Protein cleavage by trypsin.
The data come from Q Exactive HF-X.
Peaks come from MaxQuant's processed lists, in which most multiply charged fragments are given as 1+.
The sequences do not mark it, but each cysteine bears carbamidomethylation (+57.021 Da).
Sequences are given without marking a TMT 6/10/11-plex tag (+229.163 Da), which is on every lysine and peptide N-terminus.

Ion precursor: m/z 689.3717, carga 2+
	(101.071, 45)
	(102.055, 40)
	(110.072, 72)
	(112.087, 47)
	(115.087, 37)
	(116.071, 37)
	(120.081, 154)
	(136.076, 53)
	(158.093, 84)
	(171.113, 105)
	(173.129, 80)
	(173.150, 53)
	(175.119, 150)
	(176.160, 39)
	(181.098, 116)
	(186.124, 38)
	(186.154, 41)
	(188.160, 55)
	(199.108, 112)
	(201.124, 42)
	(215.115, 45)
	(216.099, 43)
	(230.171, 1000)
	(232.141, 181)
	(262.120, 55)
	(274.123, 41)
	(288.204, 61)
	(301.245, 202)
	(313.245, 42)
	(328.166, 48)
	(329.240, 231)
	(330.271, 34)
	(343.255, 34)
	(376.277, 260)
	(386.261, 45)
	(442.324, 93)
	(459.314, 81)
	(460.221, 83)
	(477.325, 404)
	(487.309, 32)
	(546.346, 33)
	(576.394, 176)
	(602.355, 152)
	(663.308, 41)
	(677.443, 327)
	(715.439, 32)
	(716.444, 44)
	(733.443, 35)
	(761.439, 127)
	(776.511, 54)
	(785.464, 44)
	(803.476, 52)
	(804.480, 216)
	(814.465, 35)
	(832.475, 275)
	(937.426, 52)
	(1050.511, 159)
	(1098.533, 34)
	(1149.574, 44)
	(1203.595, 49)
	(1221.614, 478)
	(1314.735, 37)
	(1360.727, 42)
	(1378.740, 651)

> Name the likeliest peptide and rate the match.
VLCLSQSEGR
Reliability: high, 99%

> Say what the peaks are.
y1 = 175.119, y2 = 232.141, y6 = 663.308, b1 = 329.240, b2 = 442.324, b3 = 602.355, b4 = 715.439, y1-NH3 = 158.093, y2-NH3 = 215.115, a1 = 301.245, imm(Q) = 101.071, imm(E) = 102.055, imm(R-NH3) = 112.087, whole tag = 230.171

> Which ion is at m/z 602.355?
What appears at m/z 602.355 is b3, namely the first 3 residues (VLC), charge 1+.

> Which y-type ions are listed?
y1, y2 and y6.

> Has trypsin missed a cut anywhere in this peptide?
None.

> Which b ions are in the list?
b1, b2, b3 and b4.